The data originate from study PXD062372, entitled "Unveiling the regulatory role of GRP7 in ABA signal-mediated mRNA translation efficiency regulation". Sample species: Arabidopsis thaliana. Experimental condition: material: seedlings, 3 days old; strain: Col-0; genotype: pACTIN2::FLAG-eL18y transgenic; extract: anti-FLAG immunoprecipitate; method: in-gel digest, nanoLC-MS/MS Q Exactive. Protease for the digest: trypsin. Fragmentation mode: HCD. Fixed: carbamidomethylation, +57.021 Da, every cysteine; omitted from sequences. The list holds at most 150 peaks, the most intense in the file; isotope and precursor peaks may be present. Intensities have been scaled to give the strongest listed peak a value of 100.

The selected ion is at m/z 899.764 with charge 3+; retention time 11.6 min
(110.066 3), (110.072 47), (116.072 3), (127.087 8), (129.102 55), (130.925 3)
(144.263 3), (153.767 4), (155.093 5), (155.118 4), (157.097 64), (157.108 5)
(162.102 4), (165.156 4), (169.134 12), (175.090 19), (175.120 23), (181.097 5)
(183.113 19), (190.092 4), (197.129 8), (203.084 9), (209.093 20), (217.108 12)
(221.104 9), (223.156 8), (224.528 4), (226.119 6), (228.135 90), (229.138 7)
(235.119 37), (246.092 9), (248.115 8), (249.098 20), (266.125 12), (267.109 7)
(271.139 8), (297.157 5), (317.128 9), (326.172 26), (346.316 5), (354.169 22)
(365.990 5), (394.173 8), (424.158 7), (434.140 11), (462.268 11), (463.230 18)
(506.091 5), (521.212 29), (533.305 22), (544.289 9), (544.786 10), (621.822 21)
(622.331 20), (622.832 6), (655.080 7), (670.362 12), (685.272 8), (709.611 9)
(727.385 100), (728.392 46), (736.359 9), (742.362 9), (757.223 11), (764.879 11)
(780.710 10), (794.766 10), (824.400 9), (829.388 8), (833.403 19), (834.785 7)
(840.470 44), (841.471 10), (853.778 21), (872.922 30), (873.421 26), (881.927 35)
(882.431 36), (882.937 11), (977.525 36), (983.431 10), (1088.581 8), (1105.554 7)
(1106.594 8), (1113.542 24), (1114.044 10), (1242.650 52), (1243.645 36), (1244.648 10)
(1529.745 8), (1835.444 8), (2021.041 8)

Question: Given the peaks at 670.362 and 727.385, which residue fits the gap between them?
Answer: The distance between the peaks is 57.023, which fits the residue mass of glycine (G), 57.021.

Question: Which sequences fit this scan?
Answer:
1. GVAMNPVEHPHGGGN(deam)HQHIGHASTVR, 95%

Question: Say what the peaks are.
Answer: immonium H at 110.072 | a2 at 129.102 | b2 at 157.097 | y1-H2O at 157.108 | int(PV-CO) at 169.134 | int(AM-CO) at 175.090 | y1 at 175.120 | int(PV) at 197.129 | int(AM) at 203.084 | b3 at 228.135 | b3 iso1 at 229.138 | int(HP) at 235.119 | int(MN) at 246.092 | int(EH-H2O) at 249.098 | int(HQ) at 266.125 | int(EH) at 267.109 | int(AMN) at 317.128 | int(PVE) at 326.172 | y4 at 462.268 | int(PVEH) at 463.230 | int(PHGGGN(deam)) at 521.212 | y5 at 533.305 | y10-H2O(2+) at 544.289 | y10-NH3(2+) at 544.786 | y11(2+) at 621.822 | y6 at 670.362 | y7 at 727.385 | y7 iso1 at 728.392 | y14(2+) at 736.359 | y15(2+) at 764.879 | y16-H2O(2+) at 824.400 | y16(2+) at 833.403 | y8 at 840.470 | y8 iso1 at 841.471 | y17-H2O(2+) at 872.922 | y17-H2O(2+) iso1 at 873.421 | y17(2+) at 881.927 | y17(2+) iso1 at 882.431 | y17(2+) iso2 at 882.937 | y9 at 977.525 | y11 at 1242.650 | y11 iso1 at 1243.645 | y11 iso2 at 1244.648

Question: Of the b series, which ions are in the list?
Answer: b2 and b3.

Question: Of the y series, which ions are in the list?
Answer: y1, y4, y5, y6, y7, y8, y9, y11, y14, y15, y16 and y17.